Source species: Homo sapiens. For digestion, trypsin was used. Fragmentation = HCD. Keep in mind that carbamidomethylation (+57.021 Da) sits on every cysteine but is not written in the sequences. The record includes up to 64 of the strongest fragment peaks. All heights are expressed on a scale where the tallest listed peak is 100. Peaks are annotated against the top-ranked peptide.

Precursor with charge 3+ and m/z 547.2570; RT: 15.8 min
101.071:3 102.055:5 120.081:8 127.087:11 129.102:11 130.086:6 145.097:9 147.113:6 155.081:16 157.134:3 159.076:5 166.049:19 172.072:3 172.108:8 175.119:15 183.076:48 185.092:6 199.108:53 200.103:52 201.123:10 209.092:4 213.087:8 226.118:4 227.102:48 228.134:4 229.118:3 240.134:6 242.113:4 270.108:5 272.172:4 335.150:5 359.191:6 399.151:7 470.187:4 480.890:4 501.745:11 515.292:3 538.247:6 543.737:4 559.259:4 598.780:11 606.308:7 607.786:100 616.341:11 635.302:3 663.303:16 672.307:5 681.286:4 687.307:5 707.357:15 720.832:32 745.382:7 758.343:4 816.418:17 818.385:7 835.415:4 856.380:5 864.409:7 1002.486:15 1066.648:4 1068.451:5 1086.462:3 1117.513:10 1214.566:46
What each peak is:
* 101.071 = imm Q
* 102.055 = imm E
* 129.102 = y1-H2O
* 130.086 = y1-NH3
* 147.113 = y1
* 172.108 = a2
* 183.076 = b2-NH3
* 185.092 = int PD-CO
* 199.108 = int PE-CO
* 200.103 = b2
* 209.092 = int PE-H2O
* 213.087 = int PD
* 226.118 = int QP
* 227.102 = int PE
* 270.108 = int PDG
* 359.191 = y3
* 399.151 = int EPDG
* 470.187 = int PDGEA
* 480.890 = y13(3+)
* 501.745 = y9(2+)
* 515.292 = y4
* 559.259 = y10(2+)
* 598.780 = y11-H2O(2+)
* 607.786 = y11(2+)
* 616.341 = y5
* 663.303 = y12-H2O(2+)
* 672.307 = y12(2+)
* 720.832 = y13(2+)
* 745.382 = y6
* 816.418 = y7
* 1002.486 = y9
* 1117.513 = y10
* 1214.566 = y11
First choice: AQPEPDGEAETRPDK
Confidence: 99%
Chemical formula: C67H106N20O28
Precursor mass error: +0.4 ppm
Intensity explained: 73%
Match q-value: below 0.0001
Protein match: KN motif and ankyrin repeat domain-containing protein 3 (KANK3, Q6NY19)
Location: 229-243
Measured neutral mass: 1638.749 Da
Residues the ladder does not order: A1-Q2, G7-E8, P13-D14